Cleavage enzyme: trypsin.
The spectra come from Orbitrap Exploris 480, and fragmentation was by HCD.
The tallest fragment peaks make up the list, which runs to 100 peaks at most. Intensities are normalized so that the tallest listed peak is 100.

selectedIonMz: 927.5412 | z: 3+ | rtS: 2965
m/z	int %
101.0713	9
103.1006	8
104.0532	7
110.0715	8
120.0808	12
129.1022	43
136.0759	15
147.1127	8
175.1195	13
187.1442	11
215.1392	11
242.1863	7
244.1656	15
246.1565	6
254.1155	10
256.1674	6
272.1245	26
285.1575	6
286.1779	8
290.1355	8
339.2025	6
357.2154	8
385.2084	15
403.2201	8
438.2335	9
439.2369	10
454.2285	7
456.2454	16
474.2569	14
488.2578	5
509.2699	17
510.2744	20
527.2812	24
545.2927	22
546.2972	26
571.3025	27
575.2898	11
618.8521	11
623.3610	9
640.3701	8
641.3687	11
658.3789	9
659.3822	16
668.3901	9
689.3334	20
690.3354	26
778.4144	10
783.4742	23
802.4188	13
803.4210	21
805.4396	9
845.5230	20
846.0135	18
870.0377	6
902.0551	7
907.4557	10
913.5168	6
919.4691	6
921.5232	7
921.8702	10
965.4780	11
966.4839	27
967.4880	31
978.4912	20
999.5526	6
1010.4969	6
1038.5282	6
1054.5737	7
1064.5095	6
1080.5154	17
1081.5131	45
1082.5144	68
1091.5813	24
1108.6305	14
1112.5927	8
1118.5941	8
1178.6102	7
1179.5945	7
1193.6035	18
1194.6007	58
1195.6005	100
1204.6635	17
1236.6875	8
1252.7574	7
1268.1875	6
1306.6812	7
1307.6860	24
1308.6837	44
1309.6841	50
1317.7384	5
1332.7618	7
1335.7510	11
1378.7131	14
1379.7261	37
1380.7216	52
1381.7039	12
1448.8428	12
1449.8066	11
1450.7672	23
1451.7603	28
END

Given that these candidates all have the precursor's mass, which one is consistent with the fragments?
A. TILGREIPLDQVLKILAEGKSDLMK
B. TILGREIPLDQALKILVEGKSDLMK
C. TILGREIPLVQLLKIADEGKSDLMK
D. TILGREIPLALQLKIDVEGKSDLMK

Answer: A
Totals of matched b and y ions: 21 for A, 11 for B, 8 for C and 8 for D.

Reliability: 0.99
Peak assignments: 147.11 is y1 | 778.41 is y7 | 907.46 is y8 | 454.23 is y8 2+ | 978.49 is y9 | 1091.58 is y10 | 546.30 is y10 2+ | 1204.66 is y11 | 1332.76 is y12 | 999.55 is y18 2+ | 215.14 is b2 | 783.47 is b7 | 1108.63 is b10 | 1236.69 is b11 | 618.85 is b11 2+ | 1335.75 is b12 | 668.39 is b12 2+ | 1448.84 is b13 | 845.52 is b15 2+ | 902.06 is b16 2+ | 1317.74 is b24 2+ | 129.10 is y1-H2O | 488.26 is y4-H2O | 575.29 is y5-H2O | 658.38 is y12-NH3 2+ | 659.38 is b12-H2O 2+ | 187.14 is a2 | 921.52 is precursor-H2O 3+ | 921.87 is precursor-NH3 3+ | 456.25 is int LDQV | 101.07 is immonium Q | 104.05 is immonium M